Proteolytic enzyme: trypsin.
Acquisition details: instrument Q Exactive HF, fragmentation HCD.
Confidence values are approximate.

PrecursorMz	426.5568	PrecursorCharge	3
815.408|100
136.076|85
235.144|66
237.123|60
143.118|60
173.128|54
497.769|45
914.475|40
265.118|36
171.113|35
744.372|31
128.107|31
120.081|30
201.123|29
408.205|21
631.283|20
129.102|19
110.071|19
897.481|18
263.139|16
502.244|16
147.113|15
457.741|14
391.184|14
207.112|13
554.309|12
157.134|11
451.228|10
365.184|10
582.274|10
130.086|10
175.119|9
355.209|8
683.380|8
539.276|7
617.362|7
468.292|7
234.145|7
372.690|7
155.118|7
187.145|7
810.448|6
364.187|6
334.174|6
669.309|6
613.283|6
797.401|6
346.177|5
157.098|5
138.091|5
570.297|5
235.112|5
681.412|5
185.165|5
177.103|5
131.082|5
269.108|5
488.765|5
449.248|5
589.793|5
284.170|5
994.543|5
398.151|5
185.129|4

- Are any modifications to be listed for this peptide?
  No, nothing to report.

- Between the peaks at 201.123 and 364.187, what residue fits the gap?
  Difference 163.064, in line with tyrosine (Y) (residue mass 163.063).

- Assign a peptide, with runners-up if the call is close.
  1. VTYVALEHMSK: very strong

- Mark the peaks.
  147.113 y1, 234.145 y2, 365.184 y3, 502.244 y4, 631.283 y5, 744.372 y6, 372.690 y6^2, 815.408 y7, 408.205 y7^2, 914.475 y8, 457.741 y8^2, 539.276 y9^2, 589.793 y10^2, 201.123 b2, 364.187 b3, 129.102 y1-H2O, 130.086 y1-NH3, 613.283 y5-H2O, 797.401 y7-H2O, 346.177 b3-H2O, 173.128 a2, 143.118 int. VA-CO, 157.134 int. AL-CO, 171.113 int. VA, 185.129 int. AL, 235.144 int. YV-CO, 237.123 int. TY-CO, 263.139 int. YV, 265.118 int. TY, 269.108 int. HM, 334.174 int. YVA, 398.151 int. EHM, 451.228 int. ALEH, 110.071 H immonium, 136.076 Y immonium

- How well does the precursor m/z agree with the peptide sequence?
  m/z (calc) = 426.5568; error = 0.0 ppm.

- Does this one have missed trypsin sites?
  No missed sites.

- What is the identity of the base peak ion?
  Peak m/z 815.408 -> y7: the last 7 residues (ALEHMSK), charge 1+.